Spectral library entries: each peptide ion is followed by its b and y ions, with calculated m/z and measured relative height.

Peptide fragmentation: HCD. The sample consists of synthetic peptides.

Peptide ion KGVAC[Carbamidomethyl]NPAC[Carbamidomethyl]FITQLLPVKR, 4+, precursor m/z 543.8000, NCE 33
175.1190:190 <y1>
186.1237:11 <b2>
250.1712:99 <y4^2>
258.6336:14 <b5^2>
285.1921:41 <b3>
303.2139:32 <y2>
306.7132:29 <y5^2>
315.6550:139 <b6^2>
356.2292:123 <b4>
363.2552:9 <y6^2>
364.1814:80 <b7^2>
399.7000:52 <b8^2>
402.2823:22 <y3>
427.2845:26 <y7^2>
458.9357:26 <y11^3>
477.8084:234 <y8^2>
499.3351:780 <y4>
514.9657:87 <y13^3>
516.2599:131 <b5>
534.3504:146 <y9^2>
553.2495:9 <b10^2>
607.8846:185 <y10^2>
612.4191:255 <y5>
630.3028:999 <b6>
687.9000:463 <y11^2>
723.4185:65 <y12^2>
725.5032:187 <y6>
771.9449:85 <y13^2>
798.3927:105 <b8>
853.5618:98 <y7>
954.6095:217 <y8>
958.4233:23 <b9>
1067.6935:63 <y9>
1105.4917:13 <b10>
1214.7620:11 <y10>

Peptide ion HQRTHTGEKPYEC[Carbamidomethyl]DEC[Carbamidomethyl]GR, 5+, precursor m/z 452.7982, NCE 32
175.1190:177 <y1>
232.1404:860 <y2>
266.1248:88 <b2>
330.6699:139 <b5^2>
392.1711:999 <y3>
445.8899:156 <b11^3>
474.2257:193 <b8^2>
488.9041:160 <b12^3>
521.2137:127 <y4>
538.2732:248 <b9^2>
542.2477:134 <b13^3>
580.5900:422 <b14^3>
623.6042:82 <b15^3>
668.3312:81 <b11^2>
732.8525:139 <b12^2>

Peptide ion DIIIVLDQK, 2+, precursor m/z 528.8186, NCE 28
147.1128:28 <y1>
229.1183:756 <b2>
275.1714:182 <y2>
301.6790:5 <y5^2>
342.2024:417 <b3>
358.2211:15 <y6^2>
390.1983:184 <y3>
414.7631:72 <y7^2>
455.2864:139 <b4>
503.2824:297 <y4>
554.3548:72 <b5>
602.3508:881 <y5>
667.4389:5 <b6>
715.4349:999 <y6>
828.5189:775 <y7>

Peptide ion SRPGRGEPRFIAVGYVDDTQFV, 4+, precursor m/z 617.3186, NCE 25
118.0863:28 <y1>
265.1547:201 <y2>
370.6935:18 <b7^2>
494.2609:7 <y4>
494.2759:7 <b14^3>
548.6304:60 <b15^3>
581.6531:132 <b16^3>
611.3372:8 <b6>
619.9955:128 <b17^3>
658.3378:264 <b18^3>
692.0203:193 <b19^3>
734.7065:999 <b20^3>
783.7293:84 <b21^3>
987.0031:7 <b18^2>

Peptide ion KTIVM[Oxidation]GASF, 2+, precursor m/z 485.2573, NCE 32
166.0863:999 <y1>
230.1499:48 <b2>
253.1183:781 <y2>
295.1725:126 <b5^2>
323.6833:81 <b6^2>
343.2340:63 <b3>
381.1768:7 <y4>
402.7178:28 <b8^2>
442.3024:155 <b4>
528.2123:32 <y5>
589.3378:78 <b5>
627.2807:11 <y6>
646.3593:297 <b6>
717.3964:303 <b7>
804.4284:221 <b8>

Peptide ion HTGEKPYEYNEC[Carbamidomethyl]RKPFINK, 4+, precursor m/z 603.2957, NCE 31
147.1128:694 <y1>
239.1139:723 <b2>
261.1557:503 <y2>
261.1577:503 <y4^2>
325.6665:240 <b6^2>
407.1981:385 <b7^2>
425.1779:398 <b4>
471.7194:436 <b8^2>
531.7975:774 <y8^2>
553.2729:481 <b5>
619.9699:949 <y14^3>
717.3423:491 <b17^3>
724.6896:331 <y17^3>
734.8719:347 <y11^2>
755.3566:531 <b18^3>
758.3721:999 <y18^3>
799.3932:638 <y12^2>
880.9249:336 <y13^2>
929.4512:916 <y14^2>
942.4316:300 <b8>

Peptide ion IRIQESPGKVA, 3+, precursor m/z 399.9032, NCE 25
189.1234:16 <y2>
192.1419:1 <b3^2>
236.1499:566 <y5^2>
256.1712:89 <b4^2>
270.1924:116 <b2>
279.6659:79 <y6^2>
317.2183:47 <y3>
320.6925:206 <b5^2>
364.2085:147 <b6^2>
374.2398:136 <y4>
383.2765:54 <b3>
408.2165:2 <y8^2>
412.7349:3 <b7^2>
464.7585:4 <y9^2>
471.2926:999 <y5>
505.2931:5 <b9^2>
511.3351:302 <b4>
542.8091:30 <y10^2>
554.8273:24 <b10^2>
558.3246:117 <y6>
640.3777:465 <b5>
687.3672:23 <y7>
727.4097:131 <b6>
881.4839:6 <b8>
1009.5789:2 <b9>

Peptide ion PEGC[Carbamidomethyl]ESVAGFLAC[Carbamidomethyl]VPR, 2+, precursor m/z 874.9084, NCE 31
175.1190:92 <y1>
227.1026:288 <b2>
272.1717:271 <y2>
284.1241:204 <b3>
371.2401:90 <y3>
444.1548:168 <b4>
460.2446:29 <y8^2>
531.2708:168 <y4>
573.1973:246 <b5>
602.3079:309 <y5>
660.2294:151 <b6>
715.3920:207 <y6>
759.2978:69 <b7>
830.3349:99 <b8>
862.4604:135 <y7>
919.4818:639 <y8>
990.5189:999 <y9>
1089.5874:281 <y10>
1176.6194:411 <y11>
1305.6620:165 <y12>
1522.7141:268 <y14>
1651.7567:47 <y15>

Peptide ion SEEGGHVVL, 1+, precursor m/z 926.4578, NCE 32
217.0819:27 <b2>
467.2976:53 <y4>
581.3406:33 <y6>
597.2263:999 <b6>
696.2947:876 <b7>
710.3832:42 <y7>
795.3632:343 <b8>

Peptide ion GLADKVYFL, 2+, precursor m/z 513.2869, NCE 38
132.1019:829 <y1>
171.1128:999 <b2>
242.1499:166 <b3>
279.1703:606 <y2>
357.1768:184 <b4>
374.2054:31 <b7^2>
442.2336:45 <y3>
485.2718:169 <b5>
541.3021:20 <y4>
584.3402:501 <b6>
669.3970:67 <y5>
747.4036:286 <b7>
784.4240:41 <y6>
855.4611:61 <y7>
894.4720:40 <b8>

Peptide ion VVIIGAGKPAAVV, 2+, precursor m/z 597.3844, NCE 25
118.0863:83 <y1>
199.1441:786 <b2>
217.1547:149 <y2>
288.1918:8 <y3>
312.2282:999 <b3>
369.7473:2 <b8^2>
385.2320:3 <y9^2>
418.2737:3 <b9^2>
425.3122:209 <b4>
441.7740:44 <y10^2>
453.7922:14 <b10^2>
456.2816:139 <y5>
482.3337:59 <b5>
489.3108:106 <b11^2>
498.3160:119 <y11^2>
538.8450:44 <b12^2>
547.8502:7 <y12^2>
553.3708:55 <b6>
584.3766:32 <y6>
610.3923:22 <b7>
641.3981:206 <y7>
712.4352:150 <y8>
738.4872:19 <b8>
769.4567:922 <y9>
882.5407:403 <y10>
906.5771:17 <b10>
977.6143:198 <b11>
995.6248:166 <y11>
1076.6826:46 <b12>
1094.6932:6 <y12>

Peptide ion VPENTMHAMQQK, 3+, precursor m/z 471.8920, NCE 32
147.1128:364 <y1>
197.1284:114 <b2>
275.1714:235 <y2>
371.6869:371 <y6^2>
403.2299:195 <y3>
437.2071:106 <y7^2>
487.7310:149 <y8^2>
534.2704:544 <y4>
544.7524:654 <y9^2>
605.3076:999 <y5>
609.2737:877 <y10^2>
657.8001:936 <y11^2>
742.3665:701 <y6>
873.4070:302 <y7>
974.4547:180 <y8>
1088.4976:217 <y9>

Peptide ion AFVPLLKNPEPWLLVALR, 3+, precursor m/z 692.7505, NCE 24
175.1190:58 <y1>
219.1128:488 <b2>
288.2030:33 <y2>
318.1812:219 <b3>
359.2401:27 <y3>
458.3085:72 <y4>
484.3080:385 <y8^2>
528.3181:40 <b5>
555.3213:29 <b10^2>
571.3926:121 <y5>
641.4021:45 <b6>
774.9667:45 <y13^2>
859.5056:24 <b15^2>
870.5560:31 <y7>
880.0351:999 <y15^2>
883.5400:28 <b8>
929.5693:40 <y16^2>
967.6088:350 <y8>
1096.6514:21 <y9>
1109.6354:121 <b10>
1193.7041:70 <y10>

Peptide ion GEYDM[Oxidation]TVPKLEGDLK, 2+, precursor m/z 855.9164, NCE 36
147.1128:236 <y1>
187.0713:167 <b2>
260.1969:336 <y2>
432.2453:166 <y4>
450.2635:63 <y8^2>
465.1616:85 <b4>
561.2878:114 <y5>
674.3719:217 <y6>
802.4669:58 <y7>
899.5197:999 <y8>
998.5881:113 <y9>
1099.6357:80 <y10>